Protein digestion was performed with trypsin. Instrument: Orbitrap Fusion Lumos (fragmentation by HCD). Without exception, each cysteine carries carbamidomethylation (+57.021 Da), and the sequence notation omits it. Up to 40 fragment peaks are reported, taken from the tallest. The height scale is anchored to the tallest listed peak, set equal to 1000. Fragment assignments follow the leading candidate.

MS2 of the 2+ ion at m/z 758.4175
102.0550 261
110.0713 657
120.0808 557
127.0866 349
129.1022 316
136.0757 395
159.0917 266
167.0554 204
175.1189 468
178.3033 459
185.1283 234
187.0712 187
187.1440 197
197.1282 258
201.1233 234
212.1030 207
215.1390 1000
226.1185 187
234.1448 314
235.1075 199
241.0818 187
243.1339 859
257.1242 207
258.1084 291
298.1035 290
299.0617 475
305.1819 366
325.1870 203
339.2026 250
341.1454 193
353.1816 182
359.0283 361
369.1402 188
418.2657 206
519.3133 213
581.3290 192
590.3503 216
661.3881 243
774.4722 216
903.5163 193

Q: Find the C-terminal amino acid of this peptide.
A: Residue: lysine (K).

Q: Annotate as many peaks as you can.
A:
234.1448	y2
305.1819	y3
418.2657	y4
519.3133	y5
590.3503	y6
661.3881	y7
774.4722	y8
903.5163	y9
243.1339	b2
129.1022	y1-18
215.1390	a2
258.1084	int. EGA
102.0550	E immonium

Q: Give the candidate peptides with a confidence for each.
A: LEEGALELAATIASK (confidence 99%)

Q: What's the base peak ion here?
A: That peak, m/z 215.1390, is a2: the first 2 residues (LE), charge 1+, minus CO.

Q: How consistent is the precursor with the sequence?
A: The calculated value is m/z 758.4169, and the resulting error is +0.8 ppm.

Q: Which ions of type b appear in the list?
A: b2.

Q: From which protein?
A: Delta(3,5)-Delta(2,4)-dienoyl-CoA isomerase, mitochondrial (O3P69_019422, A0AAW0SZT9), residues 242 to 256.